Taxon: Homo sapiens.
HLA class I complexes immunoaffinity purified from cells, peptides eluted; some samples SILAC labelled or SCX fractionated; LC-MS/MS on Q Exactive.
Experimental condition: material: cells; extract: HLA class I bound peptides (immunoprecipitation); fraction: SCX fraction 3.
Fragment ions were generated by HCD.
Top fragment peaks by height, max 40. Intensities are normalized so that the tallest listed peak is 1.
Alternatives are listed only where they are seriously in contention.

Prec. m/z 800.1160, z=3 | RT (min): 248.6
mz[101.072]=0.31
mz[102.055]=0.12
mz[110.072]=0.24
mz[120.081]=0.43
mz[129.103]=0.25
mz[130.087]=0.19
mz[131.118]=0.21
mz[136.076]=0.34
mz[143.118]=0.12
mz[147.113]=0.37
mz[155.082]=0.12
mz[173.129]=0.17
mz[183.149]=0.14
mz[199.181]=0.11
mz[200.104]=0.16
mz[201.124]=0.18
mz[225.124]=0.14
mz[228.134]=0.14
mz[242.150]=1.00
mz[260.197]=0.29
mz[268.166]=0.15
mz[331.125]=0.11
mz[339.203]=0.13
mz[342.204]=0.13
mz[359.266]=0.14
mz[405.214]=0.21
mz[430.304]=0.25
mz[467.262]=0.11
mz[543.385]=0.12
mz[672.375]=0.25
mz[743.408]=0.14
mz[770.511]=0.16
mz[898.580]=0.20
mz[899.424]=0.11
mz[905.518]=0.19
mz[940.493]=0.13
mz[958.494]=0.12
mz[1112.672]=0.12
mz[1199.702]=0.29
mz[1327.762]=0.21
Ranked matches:
- IQYPGIAQSIQSDVQNLLAVLK, 99%
Elemental formula: C108H180N28O33; Calculated mass: 2397.3268 Da; Explained intensity: 78%; Cleavages seen: 15 of 21; Protein's organism: Homo sapiens; Precursor neutral mass: 2397.326 Da; Order not fixed by the main ion series: I1-Q2, P4-I6, Q8-S9, D13-V14, N16-L17
Assigned peaks: y1 = 147.113, y2 = 260.197, y3 = 359.266, y4 = 430.304, y5 = 543.385, y7 = 770.511, y8 = 898.580, y10 = 1112.672, y11 = 1199.702, y12 = 1327.762, b2 = 242.150, b3 = 405.214, b6 = 672.375, b7 = 743.408, b9 = 958.494, y1-H2O = 129.103, y1-NH3 = 130.087, b2-NH3 = 225.124, b9-H2O = 940.493, internal PG = 155.082, internal SI-CO = 173.129, internal AQ = 200.104, internal SI = 201.124, internal VQ = 228.134, internal PGI = 268.166, internal QSD = 331.125, internal PGIA = 339.203, internal PGIAQ = 467.262, immonium Q = 101.072, immonium Y = 136.076